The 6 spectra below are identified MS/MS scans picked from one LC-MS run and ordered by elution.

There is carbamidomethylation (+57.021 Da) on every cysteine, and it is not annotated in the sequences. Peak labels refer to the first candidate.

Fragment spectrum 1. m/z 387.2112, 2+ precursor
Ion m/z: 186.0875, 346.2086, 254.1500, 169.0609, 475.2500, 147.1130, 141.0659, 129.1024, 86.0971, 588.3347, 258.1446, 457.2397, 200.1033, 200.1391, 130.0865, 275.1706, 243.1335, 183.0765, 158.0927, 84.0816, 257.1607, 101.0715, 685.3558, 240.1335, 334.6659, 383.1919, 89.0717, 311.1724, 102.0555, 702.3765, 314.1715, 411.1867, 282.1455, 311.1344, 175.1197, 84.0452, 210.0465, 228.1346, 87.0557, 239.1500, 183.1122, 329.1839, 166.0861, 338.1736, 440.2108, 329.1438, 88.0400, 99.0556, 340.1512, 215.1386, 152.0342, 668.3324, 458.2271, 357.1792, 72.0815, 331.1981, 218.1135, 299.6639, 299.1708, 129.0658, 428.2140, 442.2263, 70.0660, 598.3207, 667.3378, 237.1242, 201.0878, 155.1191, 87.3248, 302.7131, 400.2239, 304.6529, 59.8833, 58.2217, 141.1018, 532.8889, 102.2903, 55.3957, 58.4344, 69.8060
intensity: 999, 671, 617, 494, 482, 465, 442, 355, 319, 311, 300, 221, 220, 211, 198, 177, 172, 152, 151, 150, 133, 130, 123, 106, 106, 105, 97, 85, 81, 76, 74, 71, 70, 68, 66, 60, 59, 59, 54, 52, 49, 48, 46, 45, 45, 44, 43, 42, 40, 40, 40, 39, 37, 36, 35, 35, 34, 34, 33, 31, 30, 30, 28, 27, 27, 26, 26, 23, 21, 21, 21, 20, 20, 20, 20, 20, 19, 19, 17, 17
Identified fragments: 147.1130 = y1, 275.1706 = y2, 346.2086 = y3, 475.2500 = y4, 588.3347 = y5, 702.3765 = y6, 186.0875 = b2, 299.1708 = b3, 428.2140 = b4, 129.1024 = y1-H2O, 130.0865 = y1-NH3, 257.1607 = y2-H2O, 258.1446 = y2-NH3, 329.1839 = y3-NH3, 457.2397 = y4-H2O, 458.2271 = y4-NH3, 685.3558 = y6-NH3, 169.0609 = b2-NH3, 282.1455 = b3-NH3, 411.1867 = b4-NH3, 158.0927 = a2, 183.0765 = int. EA-H2O, 200.1033 = int. AQ, 200.1391 = int. NI-CO, 201.0878 = int. EA, 215.1386 = int. IE-CO, 228.1346 = int. NI, 243.1335 = int. IE, 311.1344 = int. EAQ-H2O, 314.1715 = int. IEA, 329.1438 = int. EAQ, 357.1792 = int. NIE, 442.2263 = int. IEAQ, 84.0452 = immonium E-H2O, 84.0816 = immonium K-NH3, 86.0971 = immonium L/I, 87.0557 = immonium N, 101.0715 = immonium Q, 102.0555 = immonium E
Likeliest peptide: ANIEAQK - secure, 99%

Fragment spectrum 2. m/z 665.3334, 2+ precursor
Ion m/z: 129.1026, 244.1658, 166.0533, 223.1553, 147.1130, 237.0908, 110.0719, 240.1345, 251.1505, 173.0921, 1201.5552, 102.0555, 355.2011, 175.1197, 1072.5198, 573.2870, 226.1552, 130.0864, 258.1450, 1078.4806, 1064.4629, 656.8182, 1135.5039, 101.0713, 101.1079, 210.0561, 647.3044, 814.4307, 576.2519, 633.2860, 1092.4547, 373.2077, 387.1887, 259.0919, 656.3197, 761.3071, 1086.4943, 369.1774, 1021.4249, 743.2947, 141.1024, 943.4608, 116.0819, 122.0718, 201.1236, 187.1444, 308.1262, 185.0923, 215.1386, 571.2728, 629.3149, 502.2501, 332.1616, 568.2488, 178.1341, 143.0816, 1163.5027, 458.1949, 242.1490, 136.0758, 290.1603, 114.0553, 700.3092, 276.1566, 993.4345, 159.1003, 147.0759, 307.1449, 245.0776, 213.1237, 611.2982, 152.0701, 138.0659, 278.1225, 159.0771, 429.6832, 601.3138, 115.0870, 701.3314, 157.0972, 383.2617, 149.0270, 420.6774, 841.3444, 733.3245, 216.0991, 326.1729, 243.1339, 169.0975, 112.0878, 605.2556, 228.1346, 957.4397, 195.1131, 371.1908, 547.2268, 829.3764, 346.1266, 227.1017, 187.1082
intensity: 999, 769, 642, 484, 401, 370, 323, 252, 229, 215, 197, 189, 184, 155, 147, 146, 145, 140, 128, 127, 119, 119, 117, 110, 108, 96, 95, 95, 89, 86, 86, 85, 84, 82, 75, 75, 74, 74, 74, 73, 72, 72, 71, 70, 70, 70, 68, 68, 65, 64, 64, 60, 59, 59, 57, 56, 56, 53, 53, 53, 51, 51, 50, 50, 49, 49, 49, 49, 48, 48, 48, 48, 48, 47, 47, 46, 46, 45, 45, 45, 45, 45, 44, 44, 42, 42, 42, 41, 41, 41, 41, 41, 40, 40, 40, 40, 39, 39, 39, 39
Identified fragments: 147.1130 = y1, 244.1658 = y2, 373.2077 = y3, 502.2501 = y4, 573.2870 = y5, 814.4307 = y7, 1072.5198 = y9, 1201.5552 = y10, 258.1450 = b2, 387.1887 = b3, 629.3149 = b5, 1086.4943 = b9, 129.1026 = y1-H2O, 130.0864 = y1-NH3, 226.1552 = y2-H2O, 355.2011 = y3-H2O, 240.1345 = b2-H2O, 369.1774 = b3-H2O, 611.2982 = b5-H2O, 101.1079 = a1, 656.3197 = p-H2O^2, 656.8182 = p-NH3^2, 371.1908 = int. ELQ, 101.0713 = immonium Q, 102.0555 = immonium E
Likeliest peptide: KEEELQAEEPK - secure, 99%

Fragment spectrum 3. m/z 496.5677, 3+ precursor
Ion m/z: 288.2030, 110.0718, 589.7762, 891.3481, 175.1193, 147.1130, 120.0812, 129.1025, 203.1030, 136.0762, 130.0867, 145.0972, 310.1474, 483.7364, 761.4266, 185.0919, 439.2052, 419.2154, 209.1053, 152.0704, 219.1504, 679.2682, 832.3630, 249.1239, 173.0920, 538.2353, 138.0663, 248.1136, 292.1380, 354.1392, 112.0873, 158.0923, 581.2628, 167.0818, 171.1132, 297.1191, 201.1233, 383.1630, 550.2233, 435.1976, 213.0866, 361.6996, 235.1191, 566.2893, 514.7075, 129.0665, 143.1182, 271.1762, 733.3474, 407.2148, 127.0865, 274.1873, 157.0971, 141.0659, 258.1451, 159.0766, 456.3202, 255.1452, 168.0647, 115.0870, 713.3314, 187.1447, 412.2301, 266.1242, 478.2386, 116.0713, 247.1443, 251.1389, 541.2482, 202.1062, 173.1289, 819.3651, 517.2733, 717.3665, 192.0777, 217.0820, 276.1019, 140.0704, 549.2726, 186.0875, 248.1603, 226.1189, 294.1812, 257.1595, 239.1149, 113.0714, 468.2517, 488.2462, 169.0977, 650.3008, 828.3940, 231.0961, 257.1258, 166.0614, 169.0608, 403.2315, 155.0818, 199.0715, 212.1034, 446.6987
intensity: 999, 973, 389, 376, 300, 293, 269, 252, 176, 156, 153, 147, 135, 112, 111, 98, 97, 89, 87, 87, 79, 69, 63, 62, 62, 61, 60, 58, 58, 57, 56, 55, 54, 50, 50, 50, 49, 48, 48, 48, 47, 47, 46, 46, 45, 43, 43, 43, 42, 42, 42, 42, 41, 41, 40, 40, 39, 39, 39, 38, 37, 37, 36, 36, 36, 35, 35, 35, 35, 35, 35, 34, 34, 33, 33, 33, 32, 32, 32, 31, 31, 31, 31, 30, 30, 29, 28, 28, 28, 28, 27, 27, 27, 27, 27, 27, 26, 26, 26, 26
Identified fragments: 175.1193 = y1, 288.2030 = y2, 403.2315 = y3, 566.2893 = y4, 361.6996 = y5^2, 419.2154 = y6^2, 483.7364 = y7^2, 541.2482 = y8^2, 589.7762 = y9^2, 439.2052 = y10^3, 173.0920 = b2, 310.1474 = b3, 158.0923 = y1-NH3, 271.1762 = y2-NH3, 549.2726 = y4-NH3, 581.2628 = y9-NH3^2, 155.0818 = b2-H2O, 292.1380 = b3-H2O, 145.0972 = a2, 185.0919 = int. PD-CO, 209.1053 = int. AH, 213.0866 = int. PD, 235.1191 = int. HP, 435.1976 = int. DRY, 550.2233 = int. DRYD, 110.0718 = immonium H, 112.0873 = immonium R-NH3, 136.0762 = immonium Y
Likeliest peptide: TAHPDEDRYDIR - secure, 99%

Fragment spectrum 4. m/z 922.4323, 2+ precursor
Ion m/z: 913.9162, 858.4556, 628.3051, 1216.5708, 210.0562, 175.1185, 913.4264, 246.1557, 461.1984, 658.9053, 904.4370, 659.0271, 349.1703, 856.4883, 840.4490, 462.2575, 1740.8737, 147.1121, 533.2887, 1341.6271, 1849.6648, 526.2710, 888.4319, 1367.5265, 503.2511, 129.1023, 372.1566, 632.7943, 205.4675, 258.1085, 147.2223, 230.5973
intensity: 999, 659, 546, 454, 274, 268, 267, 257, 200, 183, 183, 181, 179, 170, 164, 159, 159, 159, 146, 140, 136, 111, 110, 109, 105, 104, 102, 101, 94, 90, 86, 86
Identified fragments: 175.1185 = y1, 246.1557 = y2, 503.2511 = y5, 888.4319 = y9, 1216.5708 = y12, 628.3051 = b5, 1341.6271 = b12, 913.4264 = p-H2O^2, 913.9162 = p-NH3^2, 258.1085 = int. QE
Likeliest peptide: RNELDAQEAQGEAGEAR - probable, 90%

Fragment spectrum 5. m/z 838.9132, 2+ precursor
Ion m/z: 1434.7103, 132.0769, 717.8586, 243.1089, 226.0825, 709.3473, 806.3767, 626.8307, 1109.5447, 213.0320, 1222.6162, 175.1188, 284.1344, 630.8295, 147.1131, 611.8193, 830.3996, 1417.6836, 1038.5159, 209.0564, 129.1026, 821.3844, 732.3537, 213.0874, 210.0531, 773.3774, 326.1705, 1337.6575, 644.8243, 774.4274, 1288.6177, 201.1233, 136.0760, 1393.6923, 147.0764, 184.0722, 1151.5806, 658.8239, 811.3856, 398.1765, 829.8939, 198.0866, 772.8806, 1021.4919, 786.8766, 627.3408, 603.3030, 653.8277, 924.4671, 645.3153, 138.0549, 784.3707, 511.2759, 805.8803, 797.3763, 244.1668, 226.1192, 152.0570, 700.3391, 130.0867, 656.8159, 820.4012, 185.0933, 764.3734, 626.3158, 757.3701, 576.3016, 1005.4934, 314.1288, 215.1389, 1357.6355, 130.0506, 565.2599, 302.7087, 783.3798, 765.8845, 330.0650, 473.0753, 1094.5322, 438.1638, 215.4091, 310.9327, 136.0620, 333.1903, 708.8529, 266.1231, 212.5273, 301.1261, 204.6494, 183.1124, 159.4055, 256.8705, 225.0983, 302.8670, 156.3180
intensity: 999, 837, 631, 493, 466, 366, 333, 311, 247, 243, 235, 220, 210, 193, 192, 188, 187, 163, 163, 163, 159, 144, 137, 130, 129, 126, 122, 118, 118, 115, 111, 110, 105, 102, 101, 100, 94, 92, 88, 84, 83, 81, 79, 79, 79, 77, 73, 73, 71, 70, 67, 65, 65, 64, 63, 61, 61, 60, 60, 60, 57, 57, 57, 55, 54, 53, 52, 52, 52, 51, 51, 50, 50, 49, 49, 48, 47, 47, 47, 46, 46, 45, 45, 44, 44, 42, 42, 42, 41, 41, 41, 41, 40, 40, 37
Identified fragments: 147.0764 = y1, 284.1344 = y2, 398.1765 = y3, 811.3856 = y6, 924.4671 = y7, 1038.5159 = y8, 1109.5447 = y9, 611.8193 = y10^2, 1337.6575 = y11, 1434.7103 = y12, 717.8586 = y12^2, 243.1089 = b2, 1151.5806 = b10, 1393.6923 = b12, 130.0506 = y1-NH3, 266.1231 = y2-H2O, 1021.4919 = y8-NH3, 603.3030 = y10-NH3^2, 1417.6836 = y12-NH3, 708.8529 = y12-H2O^2, 709.3473 = y12-NH3^2, 772.8806 = y13-H2O^2, 773.3774 = y13-NH3^2, 225.0983 = b2-H2O, 226.0825 = b2-NH3, 438.1638 = b4-NH3, 830.3996 = p-NH3^2, 185.0933 = int. PD-CO, 213.0874 = int. PD, 226.1192 = int. QP, 326.1705 = int. PDL
Likeliest peptide: NQPDLANIREQNHQ - secure, 99%

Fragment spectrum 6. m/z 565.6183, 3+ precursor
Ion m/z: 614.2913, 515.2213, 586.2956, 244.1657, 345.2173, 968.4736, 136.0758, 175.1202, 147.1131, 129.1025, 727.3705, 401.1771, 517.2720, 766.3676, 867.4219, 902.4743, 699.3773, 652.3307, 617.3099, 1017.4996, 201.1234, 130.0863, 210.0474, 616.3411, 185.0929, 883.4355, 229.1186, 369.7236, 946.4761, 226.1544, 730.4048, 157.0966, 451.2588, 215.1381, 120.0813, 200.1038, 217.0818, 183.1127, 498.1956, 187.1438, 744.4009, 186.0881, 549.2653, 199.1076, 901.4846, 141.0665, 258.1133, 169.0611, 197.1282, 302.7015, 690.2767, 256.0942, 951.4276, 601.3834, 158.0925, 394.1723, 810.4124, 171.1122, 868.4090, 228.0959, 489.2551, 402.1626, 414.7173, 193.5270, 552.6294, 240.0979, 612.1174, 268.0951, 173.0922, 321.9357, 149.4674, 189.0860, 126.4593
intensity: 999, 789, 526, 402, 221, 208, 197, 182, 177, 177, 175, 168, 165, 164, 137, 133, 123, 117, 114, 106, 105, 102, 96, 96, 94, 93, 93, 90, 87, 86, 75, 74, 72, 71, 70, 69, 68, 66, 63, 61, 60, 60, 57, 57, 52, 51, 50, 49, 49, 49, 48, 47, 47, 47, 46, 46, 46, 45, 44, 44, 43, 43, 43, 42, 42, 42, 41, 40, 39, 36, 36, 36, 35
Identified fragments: 147.1131 = y1, 244.1657 = y2, 345.2173 = y3, 652.3307 = y6, 766.3676 = y7, 867.4219 = y8, 968.4736 = y9, 401.1771 = b3, 515.2213 = b4, 258.1133 = b4^2, 614.2913 = b5, 727.3705 = b6, 414.7173 = b7^2, 129.1025 = y1-H2O, 130.0863 = y1-NH3, 226.1544 = y2-H2O, 951.4276 = y9-NH3, 498.1956 = b4-NH3, 810.4124 = b7-H2O, 586.2956 = a5, 699.3773 = a6, 171.1122 = int. TP-CO, 187.1438 = int. IT-CO, 197.1282 = int. IT-H2O, 199.1076 = int. TP, 215.1381 = int. IT, 136.0758 = immonium Y
Likeliest peptide: REDNVITTNSGYTPK - secure, 99%
Likely also present: IDGTQVGDVAR/2 at m/z 565.79, with 175.1202 = y1, 229.1186 = b2, 517.2720 = y5, 616.3411 = y6, 744.4009 = y7, 902.4743 = y9, 1017.4996 = y10

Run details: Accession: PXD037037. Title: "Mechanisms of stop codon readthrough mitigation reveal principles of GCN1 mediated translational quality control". The study's record names Caenorhabditis elegans and Homo sapiens. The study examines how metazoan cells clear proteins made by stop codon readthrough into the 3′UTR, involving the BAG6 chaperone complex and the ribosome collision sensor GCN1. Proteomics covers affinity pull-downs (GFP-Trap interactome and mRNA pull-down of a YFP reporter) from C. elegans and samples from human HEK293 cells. Peptides were generated by digestion with trypsin. Fragmentation by HCD; spectra measured on Q Exactive HF.